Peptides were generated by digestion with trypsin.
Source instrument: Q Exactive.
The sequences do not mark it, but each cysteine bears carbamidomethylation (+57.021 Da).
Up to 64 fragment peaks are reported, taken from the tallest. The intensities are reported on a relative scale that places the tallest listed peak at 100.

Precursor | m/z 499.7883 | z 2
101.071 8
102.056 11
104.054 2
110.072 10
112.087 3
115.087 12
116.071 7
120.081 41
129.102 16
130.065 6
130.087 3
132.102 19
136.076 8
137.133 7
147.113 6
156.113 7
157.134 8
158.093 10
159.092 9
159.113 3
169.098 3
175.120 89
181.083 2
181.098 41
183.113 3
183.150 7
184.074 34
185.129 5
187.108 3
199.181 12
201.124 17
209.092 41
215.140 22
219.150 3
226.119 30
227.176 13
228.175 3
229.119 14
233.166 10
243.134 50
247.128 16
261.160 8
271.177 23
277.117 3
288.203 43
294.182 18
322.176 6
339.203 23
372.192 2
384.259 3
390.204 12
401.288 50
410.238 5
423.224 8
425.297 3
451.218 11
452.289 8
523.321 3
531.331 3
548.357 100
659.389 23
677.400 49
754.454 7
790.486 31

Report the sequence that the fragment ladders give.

Precursor (2+) at m/z 499.7883: neutral mass 997.562 Da.

For the y series, read from the C-terminus and start from water plus a proton (19.018):
y1 175.120: +156.102 = R
y2 288.203: +113.083 = L/I
y3 401.288: +113.085 = L/I
y4 548.357: +147.069 = F
y5 677.400: +129.043 = E
y6 790.486: +113.086 = L/I
What is left from the last y ion to MH+: 208.08 = tentatively A + H, order unknown

b ladder, read from the N-terminal end, beginning with a proton (1.007):
b2 209.092: +208.085 = tentatively A + H, order unknown
b3 322.176: +113.084 = L/I
b4 451.218: +129.042 = E

Reading, N- to C-terminus: [208.085 Da]LEFLLR (unresolved stretches are given as masses). I and L are not distinguished.

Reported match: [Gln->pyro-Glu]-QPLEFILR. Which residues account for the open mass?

[Gln->pyro-Glu]-QP accounts for the 208.085 gap (calc. 208.085).
The whole peptide comes to 997.560 Da, against 997.562 measured.

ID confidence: firm
Annotated peaks:
175.120	y1 +R
288.203	y2 +L
401.288	y3 +I
548.357	y4 +F
677.400	y5 +E
339.203	y5++
790.486	y6 +L
209.092	b2 +[Gln->pyro-Glu]-QP
322.176	b3 +L
451.218	b4 +E
158.093	y1-NH3
271.177	y2-NH3
384.259	y3-NH3
531.331	y4-NH3
659.389	y5-H2O
181.098	a2
294.182	a3
423.224	a4
199.181	int IL-CO
215.140	int LE-CO
227.176	int IL
233.166	int FI-CO
243.134	int LE
261.160	int FI
277.117	int EF
372.192	int LEF-H2O
390.204	int LEF
101.071	imm. Q
102.056	imm. E
112.087	imm. R-NH3
120.081	imm. F